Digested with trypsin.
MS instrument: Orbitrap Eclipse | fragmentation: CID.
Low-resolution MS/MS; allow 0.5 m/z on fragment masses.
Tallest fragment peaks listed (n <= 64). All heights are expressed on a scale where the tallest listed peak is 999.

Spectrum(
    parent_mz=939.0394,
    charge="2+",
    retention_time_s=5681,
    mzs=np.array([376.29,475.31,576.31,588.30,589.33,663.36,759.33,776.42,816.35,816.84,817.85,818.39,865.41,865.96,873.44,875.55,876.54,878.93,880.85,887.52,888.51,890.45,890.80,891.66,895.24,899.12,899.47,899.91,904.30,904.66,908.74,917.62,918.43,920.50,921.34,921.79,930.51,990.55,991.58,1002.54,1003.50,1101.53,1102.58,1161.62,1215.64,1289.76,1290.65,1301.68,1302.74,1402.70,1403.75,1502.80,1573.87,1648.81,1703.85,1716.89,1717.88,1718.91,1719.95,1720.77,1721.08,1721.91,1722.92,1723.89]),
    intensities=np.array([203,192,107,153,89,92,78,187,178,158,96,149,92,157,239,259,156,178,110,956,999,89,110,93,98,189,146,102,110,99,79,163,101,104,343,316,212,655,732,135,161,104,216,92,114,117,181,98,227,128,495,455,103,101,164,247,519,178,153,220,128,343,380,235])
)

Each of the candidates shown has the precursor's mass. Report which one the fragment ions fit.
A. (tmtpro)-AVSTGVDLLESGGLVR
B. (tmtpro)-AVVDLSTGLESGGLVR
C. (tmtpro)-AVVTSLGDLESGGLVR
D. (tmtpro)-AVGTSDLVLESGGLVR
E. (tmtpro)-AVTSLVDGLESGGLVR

(tmtpro)-AVTSLVDGLESGGLVR, candidate E.

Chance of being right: 99%
Fragment ions: 887.52: y9; 990.55: b7; 875.55: b6; 376.29: b1; 475.31: b2; 776.42: b5; 876.54: b6 M+1; 588.30: y6; 1002.54: y10; 1402.70: y14; 1289.76: b10; 576.31: b3; 1101.53: y11; 1301.68: y13; 663.36: b4; 759.33: b5-17